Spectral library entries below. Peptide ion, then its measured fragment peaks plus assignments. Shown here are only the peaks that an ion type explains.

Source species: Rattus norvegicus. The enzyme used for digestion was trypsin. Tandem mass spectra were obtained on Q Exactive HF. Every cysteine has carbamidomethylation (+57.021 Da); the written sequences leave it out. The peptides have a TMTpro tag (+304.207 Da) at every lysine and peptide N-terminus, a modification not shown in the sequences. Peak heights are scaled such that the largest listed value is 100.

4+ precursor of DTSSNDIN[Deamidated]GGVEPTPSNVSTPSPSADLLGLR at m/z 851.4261
157.097	9	internal GV
171.113	4	internal LG
175.119	6	y1
185.092	8	internal PS
199.108	5	internal PT
201.123	3	internal DI-CO
202.082	3	internal SN
229.118	3	internal DI
230.077	8	internal ND
281.124	5	internal PSN-H2O
299.135	12	internal PSN
301.151	5	internal SNV
317.109	4	internal SND
329.146	3	internal N[Deamidated]GGV
345.225	5	y3
398.204	12	internal PSNV
420.242	7	b1
458.188	4	internal NDIN[Deamidated]
458.309	3	y4
497.234	3	internal PTPSN
521.290	9	b2
571.393	14	y5
590.311	5	b3-H2O
596.307	7	internal PTPSNV
608.321	18	b3
677.343	7	b4-H2O
686.420	5	y6
695.353	13	b4
757.458	6	y7
791.384	3	b5-H2O
809.397	7	b5
844.489	10	y8
907.399	5	b6-NH3
924.423	92	b6
941.542	53	y9
1028.575	13	y10
1037.506	24	b7
1107.613	5	y11-H2O
1125.627	100	y11
1134.529	4	b8-H2O
1152.534	9	b8
1209.557	7	b9
1226.676	15	y12
1248.563	4	b10-H2O
1266.578	14	b10
1295.696	3	y13-H2O
1313.707	29	y13
1365.646	5	b11
1412.776	4	y14
1476.678	3	b12-H2O
1494.689	7	b12
1710.904	11	y17
1909.004	6	y19
P(correct): 99%

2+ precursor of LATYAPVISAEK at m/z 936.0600
197.128	4	internal PV
305.214	25	tag ion
390.303	21	a1
418.298	58	b1
451.320	38	y1
489.336	40	b2
562.388	4	a3
572.372	6	b3-H2O
580.362	18	y2
590.383	36	b3
651.400	19	y3
720.421	4	y4-H2O
725.452	15	a4
735.436	16	b4-H2O
738.432	48	y4
753.447	53	b4
796.489	8	a5
824.483	100	b5
851.515	26	y5
921.537	4	b6
950.584	4	y6
992.609	4	a7
1020.605	23	b7
1029.627	5	y7-H2O
1047.637	91	y7
1118.674	28	y8
1133.690	16	b8
1220.721	5	b9
1273.750	3	b10-H2O
1281.739	11	y9
1382.791	11	y10
1420.810	6	b11
1453.826	11	y11
P(correct): 99%